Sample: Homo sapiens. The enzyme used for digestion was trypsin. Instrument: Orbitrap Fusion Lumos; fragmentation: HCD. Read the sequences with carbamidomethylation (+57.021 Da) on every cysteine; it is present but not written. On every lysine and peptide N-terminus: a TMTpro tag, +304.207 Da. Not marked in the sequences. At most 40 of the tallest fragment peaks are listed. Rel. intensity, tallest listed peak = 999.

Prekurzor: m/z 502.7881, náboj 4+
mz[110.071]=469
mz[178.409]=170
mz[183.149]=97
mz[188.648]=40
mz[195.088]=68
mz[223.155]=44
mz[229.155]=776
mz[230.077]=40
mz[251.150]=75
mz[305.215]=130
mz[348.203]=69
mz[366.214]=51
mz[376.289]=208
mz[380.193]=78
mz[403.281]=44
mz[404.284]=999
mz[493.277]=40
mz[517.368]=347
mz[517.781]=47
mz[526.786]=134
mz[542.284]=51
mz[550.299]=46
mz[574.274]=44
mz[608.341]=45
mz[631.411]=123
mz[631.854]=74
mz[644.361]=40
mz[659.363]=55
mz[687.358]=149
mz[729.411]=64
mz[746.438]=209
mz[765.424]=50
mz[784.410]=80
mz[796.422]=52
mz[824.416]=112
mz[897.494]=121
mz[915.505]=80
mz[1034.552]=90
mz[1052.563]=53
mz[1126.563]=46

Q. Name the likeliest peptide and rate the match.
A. VINDPIHGHIELHPL [0.99]

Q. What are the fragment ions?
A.
- y2+, 229.155
- y3+, 366.214
- y5+, 608.341
- y8+, 915.505
- y9+, 1052.563
- y9++, 526.786
- y11++, 631.854
- b1+, 404.284
- b2+, 517.368
- b3+, 631.411
- b4+, 746.438
- b9++, 644.361
- b11++, 765.424
- y3-H2O+, 348.203
- y8-H2O+, 897.494
- y9-H2O+, 1034.552
- y9-H2O++, 517.781
- b4-NH3+, 729.411
- a1+, 376.289
- internal-HG, 195.088
- internal-IH-CO, 223.155
- internal-ND, 230.077
- internal-IH, 251.150
- internal-HIE, 380.193
- internal-HIEL, 493.277
- internal-PIHGH, 542.284
- immonium H, 110.071
- cleaved tag, 305.215